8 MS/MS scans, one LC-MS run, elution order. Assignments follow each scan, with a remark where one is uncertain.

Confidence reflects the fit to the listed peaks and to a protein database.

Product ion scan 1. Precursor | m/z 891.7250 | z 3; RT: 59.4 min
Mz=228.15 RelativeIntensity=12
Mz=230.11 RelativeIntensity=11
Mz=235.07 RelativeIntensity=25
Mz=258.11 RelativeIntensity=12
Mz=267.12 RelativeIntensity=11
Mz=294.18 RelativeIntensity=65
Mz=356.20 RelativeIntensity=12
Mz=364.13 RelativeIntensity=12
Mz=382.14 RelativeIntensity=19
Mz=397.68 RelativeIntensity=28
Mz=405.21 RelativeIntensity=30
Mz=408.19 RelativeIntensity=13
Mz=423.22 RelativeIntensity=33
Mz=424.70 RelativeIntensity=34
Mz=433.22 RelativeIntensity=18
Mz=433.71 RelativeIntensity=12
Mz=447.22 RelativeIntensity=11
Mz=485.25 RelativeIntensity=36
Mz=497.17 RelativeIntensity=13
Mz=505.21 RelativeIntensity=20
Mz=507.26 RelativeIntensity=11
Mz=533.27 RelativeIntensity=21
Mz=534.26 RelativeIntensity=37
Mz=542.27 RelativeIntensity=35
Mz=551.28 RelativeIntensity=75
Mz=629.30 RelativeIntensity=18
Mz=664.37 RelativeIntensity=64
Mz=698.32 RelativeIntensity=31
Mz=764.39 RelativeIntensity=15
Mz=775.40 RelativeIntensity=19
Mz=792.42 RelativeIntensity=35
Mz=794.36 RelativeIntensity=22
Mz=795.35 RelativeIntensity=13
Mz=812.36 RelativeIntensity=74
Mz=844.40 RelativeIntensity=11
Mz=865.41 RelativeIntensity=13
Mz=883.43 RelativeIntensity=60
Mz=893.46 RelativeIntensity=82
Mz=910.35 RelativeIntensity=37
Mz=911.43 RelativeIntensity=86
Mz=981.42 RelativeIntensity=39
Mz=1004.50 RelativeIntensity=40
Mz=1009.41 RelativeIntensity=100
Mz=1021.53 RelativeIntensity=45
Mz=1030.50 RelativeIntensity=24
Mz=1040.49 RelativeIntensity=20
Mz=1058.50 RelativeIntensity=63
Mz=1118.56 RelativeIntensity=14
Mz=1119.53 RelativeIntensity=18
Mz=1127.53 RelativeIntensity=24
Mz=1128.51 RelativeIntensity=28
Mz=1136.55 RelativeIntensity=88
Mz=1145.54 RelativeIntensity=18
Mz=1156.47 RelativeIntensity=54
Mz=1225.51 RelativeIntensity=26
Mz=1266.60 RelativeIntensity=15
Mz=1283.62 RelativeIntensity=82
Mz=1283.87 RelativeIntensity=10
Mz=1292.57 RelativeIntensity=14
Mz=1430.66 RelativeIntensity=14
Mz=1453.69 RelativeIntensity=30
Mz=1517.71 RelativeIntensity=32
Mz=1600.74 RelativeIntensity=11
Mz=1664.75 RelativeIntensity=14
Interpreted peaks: y2 294.18, y3 423.22, y4 551.28, y5 664.37, y6 792.42, y7 893.46, y8 1021.53, y9 1136.55, y10 1283.62, y11 1430.66, y12 1517.71, y13 1664.75, b2 228.15, b4 356.20, b5 485.25, b6 542.27, b7 629.30, b9 910.35, b10 1009.41, b10^2 505.21, b11 1156.47, y3-H2O 405.21, y4-H2O 533.27, y4-NH3 534.26, y6-NH3 775.40, y8-NH3 1004.50, y9-H2O 1118.56, y9-NH3 1119.53, y10-NH3 1266.60, y12-CH4SO 1453.69, b8-H3PO4 698.32, b9-H3PO4 812.36, b10-H3PO4 911.43, b11-H3PO4 1058.50, b12-H3PO4 1145.54, b12-H2O 1225.51, b13-H3PO4 1292.57, internal QT 230.11, internal SM(+15.99) 235.07, internal QE 258.11, internal FSM(+15.99)-H2O 364.13, internal FSM(+15.99) 382.14, internal SM(+15.99)FD 497.17
Likeliest peptide: RAGAEGSS(+79.97)NVFSM(+15.99)FDQTQIQEFK
Confidence: very likely
Not ruled out: RAGAEGS(+79.97)SNVFSM(+15.99)FDQTQIQEFK - long shot
Too few site-determining ions to place the modification firmly.
Cleavages seen: 18 of 22
Organism: Mus musculus
Precursor neutral mass: 2672.153 Da

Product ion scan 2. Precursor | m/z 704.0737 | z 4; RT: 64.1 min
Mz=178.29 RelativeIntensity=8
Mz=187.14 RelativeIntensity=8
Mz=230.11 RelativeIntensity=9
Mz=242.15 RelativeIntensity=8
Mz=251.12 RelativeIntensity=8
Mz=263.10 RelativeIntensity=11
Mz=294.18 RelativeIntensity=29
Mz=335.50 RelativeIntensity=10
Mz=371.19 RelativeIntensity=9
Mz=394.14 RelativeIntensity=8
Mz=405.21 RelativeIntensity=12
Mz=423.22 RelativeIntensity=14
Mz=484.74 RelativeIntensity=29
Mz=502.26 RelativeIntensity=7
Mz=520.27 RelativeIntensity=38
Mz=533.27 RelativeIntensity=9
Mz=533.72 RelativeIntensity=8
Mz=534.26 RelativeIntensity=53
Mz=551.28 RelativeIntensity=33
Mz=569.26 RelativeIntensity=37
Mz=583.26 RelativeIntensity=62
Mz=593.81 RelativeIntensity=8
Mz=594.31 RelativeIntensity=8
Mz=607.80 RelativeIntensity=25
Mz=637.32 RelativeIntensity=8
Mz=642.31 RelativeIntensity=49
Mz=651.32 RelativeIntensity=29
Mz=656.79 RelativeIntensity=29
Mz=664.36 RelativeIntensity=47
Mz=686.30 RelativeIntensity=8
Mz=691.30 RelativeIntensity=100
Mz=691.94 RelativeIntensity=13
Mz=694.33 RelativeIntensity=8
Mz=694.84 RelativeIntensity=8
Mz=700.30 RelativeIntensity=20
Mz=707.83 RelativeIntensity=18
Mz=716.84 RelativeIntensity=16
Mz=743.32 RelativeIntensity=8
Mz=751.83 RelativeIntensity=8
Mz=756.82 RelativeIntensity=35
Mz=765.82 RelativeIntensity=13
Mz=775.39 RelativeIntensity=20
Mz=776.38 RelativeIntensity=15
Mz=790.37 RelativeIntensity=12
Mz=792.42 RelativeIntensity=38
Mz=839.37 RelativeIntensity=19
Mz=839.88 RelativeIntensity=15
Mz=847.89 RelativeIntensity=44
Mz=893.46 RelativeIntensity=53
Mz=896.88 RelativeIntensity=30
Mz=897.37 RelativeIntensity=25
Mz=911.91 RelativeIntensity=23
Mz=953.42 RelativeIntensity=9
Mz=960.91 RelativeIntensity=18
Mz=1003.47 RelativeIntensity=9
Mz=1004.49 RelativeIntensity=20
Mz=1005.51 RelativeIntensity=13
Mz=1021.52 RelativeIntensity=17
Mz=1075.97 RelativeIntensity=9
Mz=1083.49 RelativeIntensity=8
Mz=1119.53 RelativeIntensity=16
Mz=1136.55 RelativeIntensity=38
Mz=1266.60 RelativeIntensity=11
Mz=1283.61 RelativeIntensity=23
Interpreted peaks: y2 294.18, y3 423.22, y4 551.28, y5 664.36, y6 792.42, y7 893.46, y8 1021.52, y9 1136.55, y10 1283.61, y10^2 642.31, y11^2 707.83, b10^2 533.72, b11^2 583.26, b12^2 656.79, b13^2 700.30, b14^2 765.82, b15^2 839.37, b16^2 896.88, b17^2 960.91, y3-H2O 405.21, y4-H2O 533.27, y4-NH3 534.26, y6-NH3 775.39, y8-NH3 1004.49, y8-H2O^2 502.26, y9-NH3 1119.53, y10-NH3 1266.60, b10-H3PO4^2 484.74, b12-H3PO4^2 607.80, b13-H3PO4^2 651.32, b13-H2O^2 691.30, b14-H3PO4^2 716.84, b14-H2O^2 756.82, b15-H3PO4^2 790.37, b16-H3PO4^2 847.89, b17-H3PO4^2 911.91, internal QT 230.11, internal QI 242.15, internal FD 263.10, internal IQE 371.19, internal MFD 394.14
Likeliest peptide: RRAGAEGS(+79.97)SNVFSMFDQTQIQEFK
Confidence: toss-up
Not ruled out: RRAGAEGSS(+79.97)NVFSMFDQTQIQEFK - toss-up
Too few site-determining ions to place the modification firmly.
Organism: Mus musculus
Precursor neutral mass: 2812.266 Da

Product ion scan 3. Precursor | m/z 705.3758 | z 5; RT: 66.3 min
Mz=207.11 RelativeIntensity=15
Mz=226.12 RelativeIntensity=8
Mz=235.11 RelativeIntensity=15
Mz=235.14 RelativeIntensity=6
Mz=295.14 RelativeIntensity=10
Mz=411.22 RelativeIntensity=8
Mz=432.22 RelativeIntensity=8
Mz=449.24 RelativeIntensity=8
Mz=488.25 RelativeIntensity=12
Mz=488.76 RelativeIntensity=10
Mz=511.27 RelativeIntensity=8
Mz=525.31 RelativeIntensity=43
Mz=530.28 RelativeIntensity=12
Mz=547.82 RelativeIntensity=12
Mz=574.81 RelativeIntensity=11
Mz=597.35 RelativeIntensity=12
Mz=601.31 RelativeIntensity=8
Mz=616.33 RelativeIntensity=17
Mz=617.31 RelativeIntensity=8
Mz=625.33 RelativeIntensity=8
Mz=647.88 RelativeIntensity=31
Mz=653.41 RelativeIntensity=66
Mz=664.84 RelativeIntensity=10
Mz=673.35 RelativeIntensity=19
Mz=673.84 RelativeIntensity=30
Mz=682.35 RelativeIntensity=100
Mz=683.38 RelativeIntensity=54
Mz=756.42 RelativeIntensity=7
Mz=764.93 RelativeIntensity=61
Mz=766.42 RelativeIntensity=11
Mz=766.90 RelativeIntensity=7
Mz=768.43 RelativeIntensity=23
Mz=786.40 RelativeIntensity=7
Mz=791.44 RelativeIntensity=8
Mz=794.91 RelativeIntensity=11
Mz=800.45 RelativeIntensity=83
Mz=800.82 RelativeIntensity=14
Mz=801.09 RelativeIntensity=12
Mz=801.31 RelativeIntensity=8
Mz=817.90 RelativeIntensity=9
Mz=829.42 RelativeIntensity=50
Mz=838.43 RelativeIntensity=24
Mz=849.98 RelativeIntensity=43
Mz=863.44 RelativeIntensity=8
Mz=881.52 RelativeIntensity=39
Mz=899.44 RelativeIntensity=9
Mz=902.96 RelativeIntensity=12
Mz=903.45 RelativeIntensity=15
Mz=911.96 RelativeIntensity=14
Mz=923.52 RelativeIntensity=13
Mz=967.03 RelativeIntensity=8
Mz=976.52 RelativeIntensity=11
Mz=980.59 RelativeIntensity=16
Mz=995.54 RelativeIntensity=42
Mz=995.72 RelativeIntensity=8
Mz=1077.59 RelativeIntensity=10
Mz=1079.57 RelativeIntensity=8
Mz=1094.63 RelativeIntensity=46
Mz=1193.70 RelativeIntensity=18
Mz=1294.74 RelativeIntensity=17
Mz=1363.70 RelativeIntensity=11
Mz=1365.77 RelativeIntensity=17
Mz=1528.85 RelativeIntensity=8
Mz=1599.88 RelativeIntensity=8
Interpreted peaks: y5 525.31, y6 653.41, y7 768.43, y8 881.52, y9 980.59, y10 1094.63, y10^2 547.82, y11 1193.70, y11^2 597.35, y12 1294.74, y12^2 647.88, y13 1365.77, y14 1528.85, y14^2 764.93, y15 1599.88, y15^2 800.45, y16^2 849.98, y17^2 923.52, y18^2 967.03, y19^2 995.54, y21^2 1079.57, b6 601.31, b8 863.44, b8^2 432.22, b9 976.52, b9^2 488.76, b11^2 574.81, b12^2 625.33, b13 1363.70, b13^2 682.35, b15^3 511.27, b16^2 794.91, b16^3 530.28, b17^2 838.43, b18^2 911.96, y14-NH3^2 756.42, y15-H2O^2 791.44, b12-H2O^2 616.33, b13-H2O^2 673.35, b13-NH3^2 673.84, b16-NH3^2 786.40, b17-H2O^2 829.42, b18-H2O^2 902.96, b18-NH3^2 903.45, internal SF-CO 207.11, internal PAG 226.12, internal SF 235.11
Likeliest peptide: RSDGGKYVITATNPAGSFVAYATVNVLDKPGPVR selected as M+2
Confidence: near certain
Cleavages seen: 21 of 33
Organism: Mus musculus
Precursor neutral mass: 3521.843 Da (M+2 peak)

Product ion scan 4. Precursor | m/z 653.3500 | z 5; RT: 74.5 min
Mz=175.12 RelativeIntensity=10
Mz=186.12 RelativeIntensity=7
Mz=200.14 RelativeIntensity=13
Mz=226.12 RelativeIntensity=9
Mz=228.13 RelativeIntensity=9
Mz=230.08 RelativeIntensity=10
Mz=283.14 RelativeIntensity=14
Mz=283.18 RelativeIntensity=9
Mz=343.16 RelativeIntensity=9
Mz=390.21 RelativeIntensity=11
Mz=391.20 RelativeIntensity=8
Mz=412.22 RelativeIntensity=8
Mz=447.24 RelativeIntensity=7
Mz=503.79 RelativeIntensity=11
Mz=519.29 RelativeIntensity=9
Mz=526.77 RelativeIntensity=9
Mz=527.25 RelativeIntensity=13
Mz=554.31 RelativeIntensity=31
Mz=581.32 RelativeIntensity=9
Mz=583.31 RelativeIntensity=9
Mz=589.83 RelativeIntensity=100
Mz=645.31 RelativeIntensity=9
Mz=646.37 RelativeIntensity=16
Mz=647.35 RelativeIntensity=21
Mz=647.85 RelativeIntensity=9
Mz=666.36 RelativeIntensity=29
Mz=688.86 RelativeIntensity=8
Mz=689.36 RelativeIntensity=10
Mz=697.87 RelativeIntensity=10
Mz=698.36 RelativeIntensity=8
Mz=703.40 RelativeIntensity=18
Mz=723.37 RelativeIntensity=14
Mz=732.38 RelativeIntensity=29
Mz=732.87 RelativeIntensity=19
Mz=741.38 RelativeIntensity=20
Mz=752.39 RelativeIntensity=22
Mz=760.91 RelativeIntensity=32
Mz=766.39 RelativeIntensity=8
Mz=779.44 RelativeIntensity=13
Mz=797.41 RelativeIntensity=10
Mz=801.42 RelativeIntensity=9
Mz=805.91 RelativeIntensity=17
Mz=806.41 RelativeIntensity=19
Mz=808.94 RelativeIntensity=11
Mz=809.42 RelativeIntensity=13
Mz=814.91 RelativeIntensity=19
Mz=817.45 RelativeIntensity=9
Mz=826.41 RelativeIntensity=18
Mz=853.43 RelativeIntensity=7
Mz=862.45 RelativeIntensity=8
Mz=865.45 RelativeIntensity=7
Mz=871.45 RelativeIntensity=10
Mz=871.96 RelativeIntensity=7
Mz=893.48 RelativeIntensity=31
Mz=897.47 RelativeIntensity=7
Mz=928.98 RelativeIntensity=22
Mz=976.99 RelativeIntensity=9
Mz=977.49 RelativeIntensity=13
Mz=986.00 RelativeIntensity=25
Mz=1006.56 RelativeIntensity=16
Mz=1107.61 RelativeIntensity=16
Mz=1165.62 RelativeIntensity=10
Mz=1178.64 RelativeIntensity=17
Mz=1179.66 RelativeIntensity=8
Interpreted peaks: y1 175.12, y3 391.20, y4 519.29, y5 666.36, y6 779.44, y7 893.48, y7^2 447.24, y8 1006.56, y8^2 503.79, y9 1107.61, y9^2 554.31, y10 1178.64, y10^2 589.83, y11^2 646.37, y12^2 703.40, y13^2 760.91, y14^2 817.45, b10^2 526.77, b11 1165.62, b11^2 583.31, b12^2 647.35, b13^2 697.87, b14^2 741.38, b15^2 814.91, b16^2 871.45, b17^2 928.98, b18^2 986.00, y10-NH3^2 581.32, y13-NH3^2 752.39, y14-NH3^2 808.94, b3-H2O 283.14, b8-H2O^2 412.22, b13-H2O^2 688.86, b13-NH3^2 689.36, b14-H2O^2 732.38, b14-NH3^2 732.87, b15-H2O^2 805.91, b15-NH3^2 806.41, b16-H2O^2 862.45, b18-H2O^2 976.99, b18-NH3^2 977.49, internal GK 186.12, internal NI-CO 200.14, internal NI 228.13, internal DN 230.08, internal GKP 283.18, internal LDN 343.16
Likeliest peptide: DGKPLKDSPNIQTSFLDNIATLNIFKTDR selected as M+1
Confidence: near certain
Cleavages seen: 18 of 28
Organism: Mus musculus
Precursor neutral mass: 3261.714 Da (M+1 peak)

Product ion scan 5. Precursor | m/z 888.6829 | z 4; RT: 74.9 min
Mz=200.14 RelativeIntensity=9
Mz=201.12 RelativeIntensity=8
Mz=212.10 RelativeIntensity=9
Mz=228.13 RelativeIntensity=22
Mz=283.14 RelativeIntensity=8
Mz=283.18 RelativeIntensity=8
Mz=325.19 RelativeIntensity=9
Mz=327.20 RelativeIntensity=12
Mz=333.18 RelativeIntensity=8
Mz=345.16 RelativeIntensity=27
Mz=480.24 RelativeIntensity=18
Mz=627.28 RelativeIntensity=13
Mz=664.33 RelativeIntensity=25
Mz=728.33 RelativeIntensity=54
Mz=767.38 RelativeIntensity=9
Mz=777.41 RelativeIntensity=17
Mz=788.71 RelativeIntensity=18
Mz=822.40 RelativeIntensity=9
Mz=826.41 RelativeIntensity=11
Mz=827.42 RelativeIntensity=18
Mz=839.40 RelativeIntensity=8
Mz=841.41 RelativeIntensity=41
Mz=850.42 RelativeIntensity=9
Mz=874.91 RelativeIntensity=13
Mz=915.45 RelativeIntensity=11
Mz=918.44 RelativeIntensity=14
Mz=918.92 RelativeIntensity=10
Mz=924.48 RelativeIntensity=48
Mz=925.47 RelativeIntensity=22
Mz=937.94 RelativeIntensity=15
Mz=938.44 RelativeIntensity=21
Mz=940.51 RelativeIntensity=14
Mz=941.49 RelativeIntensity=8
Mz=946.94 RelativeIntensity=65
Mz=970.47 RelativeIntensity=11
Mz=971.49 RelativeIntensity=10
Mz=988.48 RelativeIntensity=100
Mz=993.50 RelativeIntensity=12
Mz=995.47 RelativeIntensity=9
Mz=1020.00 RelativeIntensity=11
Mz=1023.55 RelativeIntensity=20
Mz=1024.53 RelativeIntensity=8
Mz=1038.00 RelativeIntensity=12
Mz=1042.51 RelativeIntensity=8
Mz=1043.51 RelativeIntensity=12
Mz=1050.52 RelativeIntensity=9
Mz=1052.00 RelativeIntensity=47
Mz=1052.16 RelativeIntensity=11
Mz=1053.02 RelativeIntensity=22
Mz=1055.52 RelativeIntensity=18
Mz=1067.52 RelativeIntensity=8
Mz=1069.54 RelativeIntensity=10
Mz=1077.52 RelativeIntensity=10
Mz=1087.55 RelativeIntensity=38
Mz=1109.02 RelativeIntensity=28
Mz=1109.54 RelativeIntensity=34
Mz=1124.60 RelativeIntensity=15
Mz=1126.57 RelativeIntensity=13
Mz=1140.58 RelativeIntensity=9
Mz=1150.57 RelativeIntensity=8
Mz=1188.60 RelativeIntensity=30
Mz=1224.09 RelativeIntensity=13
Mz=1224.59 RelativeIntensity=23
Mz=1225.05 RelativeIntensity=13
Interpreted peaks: y3 333.18, y4 480.24, y5 627.28, y6 728.33, y7 841.41, y8 988.48, y9 1087.55, y10 1188.60, b2 228.13, b3 327.20, b7 827.42, b8 940.51, b9 1055.52, b10 1126.57, b14^2 839.40, b15^2 874.91, b16^2 918.44, b17^2 946.94, b18^2 995.47, b19^2 1052.00, b20^2 1109.02, b21^3 788.71, b22^3 822.40, y6-CH4SO 664.33, y7-CH4SO 777.41, y8-CH4SO 924.48, y8-H2O 970.47, y9-CH4SO 1023.55, y9-H2O 1069.54, y10-CH4SO 1124.60, y15-NH3^2 850.42, b10-NH3 1109.54, b17-H2O^2 937.94, b17-NH3^2 938.44, b22-H2O^2 1224.09, b22-NH3^2 1224.59, a2 200.14, internal TV 201.12, internal PIN 325.19
Likeliest peptide: LNVKNEELDAMM(+31.99)KEASGPINFTVFLTM(+15.99)FGEK
Confidence: toss-up
Not ruled out: LNVKNEELDAM(+31.99)MKEASGPINFTVFLTM(+15.99)FGEK - long shot
Too few site-determining ions to place the modification firmly.
Precursor neutral mass: 3550.702 Da

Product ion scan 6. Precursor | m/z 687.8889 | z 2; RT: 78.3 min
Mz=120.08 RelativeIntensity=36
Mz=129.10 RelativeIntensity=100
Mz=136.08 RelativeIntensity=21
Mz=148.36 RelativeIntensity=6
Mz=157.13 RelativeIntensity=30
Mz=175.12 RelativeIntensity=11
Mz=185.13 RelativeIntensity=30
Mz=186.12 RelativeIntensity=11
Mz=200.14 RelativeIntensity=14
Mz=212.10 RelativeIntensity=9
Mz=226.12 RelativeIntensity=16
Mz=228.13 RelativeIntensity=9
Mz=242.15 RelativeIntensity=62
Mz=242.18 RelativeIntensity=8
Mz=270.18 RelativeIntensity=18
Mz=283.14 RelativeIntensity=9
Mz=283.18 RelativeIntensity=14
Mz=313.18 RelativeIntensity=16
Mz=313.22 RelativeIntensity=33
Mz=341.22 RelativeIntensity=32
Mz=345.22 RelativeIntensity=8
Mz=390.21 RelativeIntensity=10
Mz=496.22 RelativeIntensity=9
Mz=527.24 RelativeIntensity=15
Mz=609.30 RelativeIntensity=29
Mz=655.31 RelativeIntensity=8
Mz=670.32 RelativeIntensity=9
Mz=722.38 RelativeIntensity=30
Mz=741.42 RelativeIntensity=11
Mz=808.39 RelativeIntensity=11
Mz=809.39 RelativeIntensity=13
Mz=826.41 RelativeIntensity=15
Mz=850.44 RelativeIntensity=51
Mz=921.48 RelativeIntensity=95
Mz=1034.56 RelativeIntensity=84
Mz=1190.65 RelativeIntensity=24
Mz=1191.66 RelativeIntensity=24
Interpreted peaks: y1 175.12, y7 921.48, y8 1034.56, y10 1190.65, b2 185.13, b3 242.15, b4 341.22, a2 157.13, a4 313.22, internal LGV 270.18, y10 13C 1191.66
Likeliest peptide: ALGVLSQLIW(+31.99)SR
Confidence: long shot
Precursor neutral mass: 1373.763 Da

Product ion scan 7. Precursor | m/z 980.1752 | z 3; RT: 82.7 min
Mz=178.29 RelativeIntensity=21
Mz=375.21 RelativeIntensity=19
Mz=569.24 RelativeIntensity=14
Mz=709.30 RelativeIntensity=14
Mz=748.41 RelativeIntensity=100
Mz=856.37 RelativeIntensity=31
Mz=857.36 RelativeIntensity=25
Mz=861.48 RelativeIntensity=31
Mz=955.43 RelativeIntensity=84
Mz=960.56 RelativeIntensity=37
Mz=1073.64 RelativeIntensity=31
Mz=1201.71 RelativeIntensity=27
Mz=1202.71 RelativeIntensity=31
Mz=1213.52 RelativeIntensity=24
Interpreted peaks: y6 748.41, y7 861.48, y8 960.56, y9 1073.64, y10 1201.71, b6 709.30, b7 856.37, b8 955.43, y10 13C 1202.71
Likeliest peptide: C(+39.99)LSHLDFVPC(+57.02)PVDTIQIVLPPHLER
Confidence: long shot
Precursor neutral mass: 2937.504 Da

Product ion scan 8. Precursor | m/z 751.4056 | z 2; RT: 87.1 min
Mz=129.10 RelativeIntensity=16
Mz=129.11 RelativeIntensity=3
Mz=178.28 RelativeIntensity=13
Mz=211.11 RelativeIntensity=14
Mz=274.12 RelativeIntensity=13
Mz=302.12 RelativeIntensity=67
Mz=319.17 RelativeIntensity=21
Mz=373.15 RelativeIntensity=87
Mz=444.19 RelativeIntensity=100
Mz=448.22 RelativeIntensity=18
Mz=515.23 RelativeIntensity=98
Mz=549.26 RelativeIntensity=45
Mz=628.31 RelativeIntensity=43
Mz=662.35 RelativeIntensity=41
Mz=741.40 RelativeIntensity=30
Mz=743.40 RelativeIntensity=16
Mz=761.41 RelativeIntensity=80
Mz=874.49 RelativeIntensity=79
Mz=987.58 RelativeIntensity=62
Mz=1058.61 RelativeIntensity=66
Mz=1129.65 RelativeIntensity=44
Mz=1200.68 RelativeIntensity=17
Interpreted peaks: y3 319.17, y4 448.22, y5 549.26, y6 662.35, y7 761.41, y8 874.49, y9 987.58, y10 1058.61, y11 1129.65, y12 1200.68, b2 302.12, b3 373.15, b4 444.19, b5 515.23, b6 628.31, b7 741.40, y7-H2O 743.40, a2 274.12
Likeliest peptide: (+27.99)-C(+57.02)LAAALIVLTESGR
Confidence: very likely
Cleavages seen: 10 of 13
Organism: Mus musculus
Precursor neutral mass: 1500.797 Da

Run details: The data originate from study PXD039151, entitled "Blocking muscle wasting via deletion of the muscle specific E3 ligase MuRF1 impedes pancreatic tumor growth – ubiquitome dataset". The sample is from Mus musculus. The study asks whether the muscle-specific E3 ubiquitin ligase MuRF1 is required for muscle wasting caused by pancreatic cancer. Wild-type and MuRF1 knockout mice received orthotopic KPC pancreatic tumor cells or saline (sham), and tibialis anterior muscles were collected over tumor progression. This dataset covers the ubiquitinome, measured on pooled muscle samples per group. The peptides come from proteins digested with trypsin. Spectra were acquired by HCD fragmentation; the instrument was Orbitrap Fusion Lumos.